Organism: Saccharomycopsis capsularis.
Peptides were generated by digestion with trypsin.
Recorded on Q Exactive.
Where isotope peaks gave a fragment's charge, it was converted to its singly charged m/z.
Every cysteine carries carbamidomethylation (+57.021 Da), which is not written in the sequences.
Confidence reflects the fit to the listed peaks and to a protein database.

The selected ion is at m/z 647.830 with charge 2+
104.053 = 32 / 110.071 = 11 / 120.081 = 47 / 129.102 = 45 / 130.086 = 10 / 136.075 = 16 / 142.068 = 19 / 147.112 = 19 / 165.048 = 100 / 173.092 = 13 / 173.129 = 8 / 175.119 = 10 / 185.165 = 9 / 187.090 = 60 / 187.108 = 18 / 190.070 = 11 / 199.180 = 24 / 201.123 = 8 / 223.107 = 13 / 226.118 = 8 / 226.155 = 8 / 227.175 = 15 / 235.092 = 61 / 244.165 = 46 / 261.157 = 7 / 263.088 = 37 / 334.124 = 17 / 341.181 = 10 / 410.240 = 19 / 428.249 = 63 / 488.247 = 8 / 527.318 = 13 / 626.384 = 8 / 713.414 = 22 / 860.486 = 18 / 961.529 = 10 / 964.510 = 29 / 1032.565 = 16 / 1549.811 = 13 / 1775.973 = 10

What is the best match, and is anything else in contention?
MMATFSVVPSPK
Chance of being right: 0.99

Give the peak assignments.
104.053 = Imm-M, 120.081 = Imm-F, 129.102 = y1-H2O, 130.086 = y1-NH3, 147.112 = y1, 173.092 = internal AT, 187.108 = internal SV, 226.155 = y2-H2O, 235.092 = a2, 244.165 = y2, 263.088 = b2, 334.124 = b3, 410.240 = y4-H2O, 428.249 = y4, 527.318 = y5, 626.384 = y6, 713.414 = y7, 860.486 = y8, 961.529 = y9, 1032.565 = y10

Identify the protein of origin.
Tubulin beta chain (Q9HGV8), residues 147 to 158.

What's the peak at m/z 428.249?
m/z 428.249 represents y4, namely the last 4 residues (PSPK), charge 1+.

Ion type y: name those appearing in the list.
y1, y2, y4, y5, y6, y7, y8, y9 and y10.

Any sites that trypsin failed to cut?
No.